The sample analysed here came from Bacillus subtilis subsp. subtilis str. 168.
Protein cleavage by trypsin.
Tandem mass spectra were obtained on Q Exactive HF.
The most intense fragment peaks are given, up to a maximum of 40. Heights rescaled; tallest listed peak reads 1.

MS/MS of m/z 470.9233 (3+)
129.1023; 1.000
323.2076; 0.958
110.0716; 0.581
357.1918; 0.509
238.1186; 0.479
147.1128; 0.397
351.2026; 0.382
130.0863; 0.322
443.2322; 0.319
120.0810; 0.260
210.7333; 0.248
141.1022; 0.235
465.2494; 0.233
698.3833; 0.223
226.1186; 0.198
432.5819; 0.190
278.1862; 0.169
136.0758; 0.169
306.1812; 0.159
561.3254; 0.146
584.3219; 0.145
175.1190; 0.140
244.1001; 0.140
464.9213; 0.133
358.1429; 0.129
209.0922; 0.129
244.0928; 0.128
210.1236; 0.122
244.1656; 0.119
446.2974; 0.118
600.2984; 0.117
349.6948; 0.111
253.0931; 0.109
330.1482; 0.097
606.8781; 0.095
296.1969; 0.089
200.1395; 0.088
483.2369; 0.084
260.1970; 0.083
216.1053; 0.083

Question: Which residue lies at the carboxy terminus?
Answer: It is lysine (K).

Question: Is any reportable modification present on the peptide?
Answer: No, nothing to report.

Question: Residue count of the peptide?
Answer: Its length is 12 residues.

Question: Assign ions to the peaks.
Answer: [(147.1128, "y1+ +K"), (260.1970, "y2+ +L"), (446.2974, "y4+ +VS"), (561.3254, "y5+ +D"), (698.3833, "y6+ +H"), (349.6948, "y6++"), (584.3219, "y10++"), (432.5819, "y11+++ +K"), (600.2984, "b5+"), (357.1918, "b6++ +L"), (483.2369, "b8++ +HD"), (129.1023, "y1-H2O+"), (130.0863, "y1-NH3+"), (226.1186, "b2-H2O+"), (464.9213, "precursor-H2O+++"), (465.2494, "precursor-NH3+++"), (110.0716, "imm(H)")]

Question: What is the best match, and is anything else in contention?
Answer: DKENILHDVSLK
Conf.: confident, 99%